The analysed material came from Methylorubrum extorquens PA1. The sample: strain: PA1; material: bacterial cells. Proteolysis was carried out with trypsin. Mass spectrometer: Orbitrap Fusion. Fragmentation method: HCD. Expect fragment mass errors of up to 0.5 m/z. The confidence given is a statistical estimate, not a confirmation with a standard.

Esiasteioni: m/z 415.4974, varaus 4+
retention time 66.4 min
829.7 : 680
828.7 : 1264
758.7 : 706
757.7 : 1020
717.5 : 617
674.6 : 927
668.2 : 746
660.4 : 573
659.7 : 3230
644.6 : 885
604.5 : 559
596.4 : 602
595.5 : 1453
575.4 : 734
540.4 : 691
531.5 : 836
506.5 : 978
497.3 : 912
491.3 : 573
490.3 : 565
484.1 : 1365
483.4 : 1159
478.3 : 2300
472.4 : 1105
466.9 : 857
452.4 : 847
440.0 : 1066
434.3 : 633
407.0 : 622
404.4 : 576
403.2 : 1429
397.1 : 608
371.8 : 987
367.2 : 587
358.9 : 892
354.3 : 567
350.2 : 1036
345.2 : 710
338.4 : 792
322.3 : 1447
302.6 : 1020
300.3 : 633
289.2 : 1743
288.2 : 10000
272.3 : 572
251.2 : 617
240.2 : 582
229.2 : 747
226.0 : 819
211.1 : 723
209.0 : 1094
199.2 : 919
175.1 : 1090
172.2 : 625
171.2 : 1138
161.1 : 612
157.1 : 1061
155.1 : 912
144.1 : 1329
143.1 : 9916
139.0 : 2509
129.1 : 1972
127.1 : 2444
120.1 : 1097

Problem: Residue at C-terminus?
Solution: That is arginine (R).

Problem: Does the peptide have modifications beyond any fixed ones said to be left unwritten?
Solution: No, none to report.

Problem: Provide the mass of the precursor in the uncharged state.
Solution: 1657.960 Da, calculated as (m/z − 1.00728) × 4.

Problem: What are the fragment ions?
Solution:
- a(2)+, 143.1
- y(1)-H2O+, 157.1
- b(2)+, 171.2
- y(1)+, 175.1
- y(2)+, 288.2
- y(3)+, 403.2
- y(8)++, 483.4
- y(13)+++, 497.3
- y(4)+ or y(9)-NH3++, 531.5
- y(5)+, 644.6

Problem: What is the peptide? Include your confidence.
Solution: {"GIGPQQIHALLKDLR": "high"}

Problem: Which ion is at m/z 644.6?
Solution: m/z 644.6: y(5)+, the last 5 residues (LKDLR), charge 1+.

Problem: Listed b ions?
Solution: b2.

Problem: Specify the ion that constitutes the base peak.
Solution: Assignment for m/z 288.2: y(2)+, i.e. the last 2 residues (LR), charge 1+.